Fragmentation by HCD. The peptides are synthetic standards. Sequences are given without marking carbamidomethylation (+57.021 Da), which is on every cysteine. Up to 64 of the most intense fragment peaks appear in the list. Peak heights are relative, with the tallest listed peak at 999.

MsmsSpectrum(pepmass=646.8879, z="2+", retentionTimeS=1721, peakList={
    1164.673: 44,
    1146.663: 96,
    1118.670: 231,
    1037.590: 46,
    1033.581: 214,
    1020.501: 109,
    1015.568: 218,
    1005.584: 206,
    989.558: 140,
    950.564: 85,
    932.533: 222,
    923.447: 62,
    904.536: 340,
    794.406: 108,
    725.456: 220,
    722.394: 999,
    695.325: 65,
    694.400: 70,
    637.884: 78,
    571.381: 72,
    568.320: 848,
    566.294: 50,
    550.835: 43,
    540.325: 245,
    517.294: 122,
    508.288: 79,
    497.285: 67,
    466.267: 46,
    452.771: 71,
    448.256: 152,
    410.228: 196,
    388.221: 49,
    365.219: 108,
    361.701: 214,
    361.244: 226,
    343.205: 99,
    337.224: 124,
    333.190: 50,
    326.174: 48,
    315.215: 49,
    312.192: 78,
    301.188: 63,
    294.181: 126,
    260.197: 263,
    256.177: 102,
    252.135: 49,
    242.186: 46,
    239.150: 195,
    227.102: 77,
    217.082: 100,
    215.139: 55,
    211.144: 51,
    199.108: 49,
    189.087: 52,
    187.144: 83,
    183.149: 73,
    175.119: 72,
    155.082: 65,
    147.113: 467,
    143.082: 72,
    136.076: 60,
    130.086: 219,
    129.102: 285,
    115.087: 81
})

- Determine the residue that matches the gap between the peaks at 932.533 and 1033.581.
  Gap 101.048: threonine (T), residue mass 101.048.

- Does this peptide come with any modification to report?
  No reportable modification.

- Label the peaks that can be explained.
  147.113 [y1 +K] | 260.197 [y2 +L] | 361.244 [y3 +T] | 571.381 [y5 +PL] | 725.456 [y7 +PG] | 950.564 [y10 +PGA] | 1037.590 [y11 +S] | 256.177 [b2 +VR] | 343.205 [b3 +S] | 497.285 [b5 +PG] | 568.320 [b6 +A] | 333.190 [b7(2+) +P] | 722.394 [b8 +G] | 361.701 [b8(2+)] | 410.228 [b9(2+) +P] | 932.533 [b10 +L] | 1033.581 [b11 +T] | 517.294 [b11(2+)] | 1146.663 [b12 +L] | 129.102 [y1-H2O] | 130.086 [y1-NH3] | 242.186 [y2-H2O] | 239.150 [b2-NH3] | 1015.568 [b11-H2O] | 508.288 [b11-H2O(2+)] | 315.215 [a3] | 540.325 [a6] | 694.400 [a8] | 904.536 [a10] | 1005.584 [a11] | 1118.670 [a12] | 637.884 [prec-H2O(2+)] | 155.082 [int. PG] | 183.149 [int. PL-CO] | 187.144 [int. LT-CO] | 211.144 [int. PL] | 215.139 [int. LT] | 252.135 [int. PGP] | 294.181 [int. PLT-H2O] | 312.192 [int. PLT] | 365.219 [int. PGPL] | 466.267 [int. PGPLT]

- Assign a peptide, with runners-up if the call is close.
  VRSPGAPGPLTLK
Conf.: high, 99%

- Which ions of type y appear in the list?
  y1, y2, y3, y5, y7, y10 and y11.

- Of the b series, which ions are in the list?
  b2, b3, b5, b6, b7, b8, b9, b10, b11 and b12.